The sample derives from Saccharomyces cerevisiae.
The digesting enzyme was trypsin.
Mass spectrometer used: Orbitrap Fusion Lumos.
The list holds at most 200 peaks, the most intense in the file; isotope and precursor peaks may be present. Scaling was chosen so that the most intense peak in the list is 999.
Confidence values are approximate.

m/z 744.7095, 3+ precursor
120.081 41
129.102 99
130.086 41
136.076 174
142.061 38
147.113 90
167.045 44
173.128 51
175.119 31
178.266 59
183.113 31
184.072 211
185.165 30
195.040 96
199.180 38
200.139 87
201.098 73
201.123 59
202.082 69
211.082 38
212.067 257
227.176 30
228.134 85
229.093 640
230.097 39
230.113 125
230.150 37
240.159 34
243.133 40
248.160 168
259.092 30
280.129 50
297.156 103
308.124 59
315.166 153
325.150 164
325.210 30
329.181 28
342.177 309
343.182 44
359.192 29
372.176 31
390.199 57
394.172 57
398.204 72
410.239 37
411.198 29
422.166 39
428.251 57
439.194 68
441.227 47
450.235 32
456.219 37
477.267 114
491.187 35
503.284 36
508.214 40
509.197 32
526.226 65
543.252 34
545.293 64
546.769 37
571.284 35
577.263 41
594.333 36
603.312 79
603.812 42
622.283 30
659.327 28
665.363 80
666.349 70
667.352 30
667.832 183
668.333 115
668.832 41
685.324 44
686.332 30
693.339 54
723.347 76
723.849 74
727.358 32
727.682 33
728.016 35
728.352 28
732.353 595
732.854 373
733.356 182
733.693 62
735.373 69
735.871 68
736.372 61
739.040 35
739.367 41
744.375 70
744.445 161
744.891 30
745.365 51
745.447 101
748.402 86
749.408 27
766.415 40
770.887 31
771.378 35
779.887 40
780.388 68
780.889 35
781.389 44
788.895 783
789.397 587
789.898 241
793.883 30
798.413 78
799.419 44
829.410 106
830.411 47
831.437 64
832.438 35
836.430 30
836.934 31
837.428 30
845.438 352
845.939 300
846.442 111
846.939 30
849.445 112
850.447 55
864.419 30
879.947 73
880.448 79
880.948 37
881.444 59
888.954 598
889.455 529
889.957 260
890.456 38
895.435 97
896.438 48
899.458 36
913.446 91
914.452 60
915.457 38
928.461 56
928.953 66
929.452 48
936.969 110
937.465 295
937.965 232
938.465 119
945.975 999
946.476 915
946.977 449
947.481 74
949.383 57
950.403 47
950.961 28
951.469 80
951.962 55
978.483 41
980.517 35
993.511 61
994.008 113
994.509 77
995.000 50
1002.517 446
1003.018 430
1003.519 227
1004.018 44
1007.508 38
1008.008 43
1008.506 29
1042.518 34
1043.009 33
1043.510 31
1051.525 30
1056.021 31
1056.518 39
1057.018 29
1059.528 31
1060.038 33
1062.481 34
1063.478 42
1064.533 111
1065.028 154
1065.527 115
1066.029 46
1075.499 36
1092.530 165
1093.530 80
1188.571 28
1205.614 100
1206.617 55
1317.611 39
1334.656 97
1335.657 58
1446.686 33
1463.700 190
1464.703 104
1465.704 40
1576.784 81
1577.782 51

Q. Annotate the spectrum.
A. 129.102 y(1)-H2O; 130.086 y(1)-NH3; 147.113 y(1); 173.128 internal SL-CO; 183.113 internal SL-H2O; 184.072 internal NS-H2O; 199.180 internal LI-CO; 200.139 internal NL-CO; 201.098 a(2); 201.123 internal SL; 202.082 internal NS; 211.082 b(2)-H2O; 212.067 b(2)-NH3; 227.176 internal LI; 228.134 internal NL; 229.093 b(2); 230.097 b(2)+i; 230.113 internal TQ; 230.150 y(2)-H2O; 243.133 internal IE; 248.160 y(2); 259.092 internal EE; 297.156 internal LNS-H2O; 315.166 internal LNS; 325.150 b(3)-NH3; 342.177 b(3); 343.182 b(3)+i; 359.192 y(3)-NH3; 372.176 internal IEE; 428.251 internal LNSL; 439.194 b(4)-NH3; 456.219 b(4); 477.267 y(4); 526.226 b(5)-NH3; 543.252 b(5); 546.769 y(9)^2; 603.312 y(10)^2; 603.812 y(10)^2+i; 667.832 y(11)^2; 668.333 y(11)^2+i; 668.832 y(11)^2+2i; 693.339 y(6); 723.347 y(12)-H2O^2; 723.849 y(12)-H2O^2+i; 732.353 y(12)^2; 732.854 y(12)^2+i; 733.356 y(12)^2+2i; 739.040 parent-NH3^3; 779.887 y(13)-H2O^2; 780.388 y(13)-NH3^2; 780.889 y(13)-NH3^2+i; 781.389 y(13)-NH3^2+2i; 788.895 y(13)^2; 789.397 y(13)^2+i; 789.898 y(13)^2+2i; 831.437 y(7)-H2O; 832.438 y(7)-H2O+i; 836.430 y(14)-H2O^2; 836.934 y(14)-H2O^2+i; 837.428 y(14)-H2O^2+2i; 845.438 y(14)^2; 845.939 y(14)^2+i; 846.442 y(14)^2+2i; 846.939 y(14)^2+3i; 849.445 y(7); 850.447 y(7)+i; 879.947 y(15)-H2O^2; 880.448 y(15)-H2O^2+i; 880.948 y(15)-H2O^2+2i; 881.444 y(15)-H2O^2+3i; 888.954 y(15)^2; 889.455 y(15)^2+i; 889.957 y(15)^2+2i; 890.456 y(15)^2+3i; 936.969 y(16)-H2O^2; 937.465 y(16)-NH3^2; 937.965 y(16)-NH3^2+i; 938.465 y(16)-NH3^2+2i; 945.975 y(16)^2; 946.476 y(16)^2+i; 946.977 y(16)^2+2i; 947.481 y(16)^2+3i; 978.483 y(8); 993.511 y(17)-H2O^2; 994.008 y(17)-NH3^2; 994.509 y(17)-NH3^2+i; 1002.517 y(17)^2; 1003.018 y(17)^2+i; 1003.519 y(17)^2+2i; 1004.018 y(17)^2+3i; 1075.499 y(9)-NH3; 1092.530 y(9); 1093.530 y(9)+i; 1205.614 y(10); 1206.617 y(10)+i; 1334.656 y(11); 1335.657 y(11)+i; 1463.700 y(12); 1464.703 y(12)+i; 1465.704 y(12)+2i; 1576.784 y(13); 1577.782 y(13)+i

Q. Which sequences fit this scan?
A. {"NNLNSLIEEINERSETQTK": "99%"}

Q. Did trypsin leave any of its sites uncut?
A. It contains 1, located after R13.